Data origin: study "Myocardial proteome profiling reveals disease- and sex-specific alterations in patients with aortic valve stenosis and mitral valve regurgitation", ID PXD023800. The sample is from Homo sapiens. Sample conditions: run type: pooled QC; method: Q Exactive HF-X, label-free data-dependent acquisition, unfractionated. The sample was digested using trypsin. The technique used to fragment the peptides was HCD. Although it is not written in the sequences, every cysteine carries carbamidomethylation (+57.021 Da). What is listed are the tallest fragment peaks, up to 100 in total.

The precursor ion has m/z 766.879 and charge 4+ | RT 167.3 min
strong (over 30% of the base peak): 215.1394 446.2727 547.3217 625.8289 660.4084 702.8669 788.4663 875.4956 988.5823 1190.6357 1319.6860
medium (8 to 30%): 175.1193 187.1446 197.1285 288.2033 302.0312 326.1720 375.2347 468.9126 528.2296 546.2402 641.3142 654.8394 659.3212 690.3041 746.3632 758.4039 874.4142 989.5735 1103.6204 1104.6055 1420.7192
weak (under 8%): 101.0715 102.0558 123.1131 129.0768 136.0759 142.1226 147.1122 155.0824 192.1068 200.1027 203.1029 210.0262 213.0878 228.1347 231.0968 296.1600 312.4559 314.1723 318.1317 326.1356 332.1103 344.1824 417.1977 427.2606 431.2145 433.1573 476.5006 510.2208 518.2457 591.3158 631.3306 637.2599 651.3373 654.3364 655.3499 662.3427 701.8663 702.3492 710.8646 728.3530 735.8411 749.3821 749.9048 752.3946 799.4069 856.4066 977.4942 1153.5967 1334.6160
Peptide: EIAIYQDDLEGDAQVPGPPTGVHASEISR
How sure: highly likely
PTMs: none
Chemical formula: C132H206N36O48
Monoisotopic mass: 3063.4785 Da
Explained intensity: 25%
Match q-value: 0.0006
Taxon: Homo sapiens
Measured neutral mass: 3063.487 Da
Peak labels: {"101.0715": "immonium Q", "102.0558": "a1", "136.0759": "immonium Y", "175.1193": "y1", "215.1394": "a2", "296.1600": "y5++", "314.1723": "b3", "375.2347": "y3", "417.1977": "SEIS internal", "427.2606": "b4", "468.9126": "y14+++", "591.3158": "y5", "625.8289": "y12++", "654.3364": "y13++", "654.8394": "y13++ isotope", "662.3427": "y6", "702.8669": "y14++", "752.3946": "y15++", "799.4069": "y7", "1153.5967": "y11"}
Looks chimeric with: ITESDLSQLTASIR/2 at m/z 767.41, with y2 288.2033, b3 344.1824, b4 431.2145, y4 446.2727, b5 546.2402, y5 547.3217, b6 659.3212, y6 660.4084, b7 746.3632, y7 788.4663, b8 874.4142, y8 875.4956, y9 988.5823, y11 1190.6357, y12 1319.6860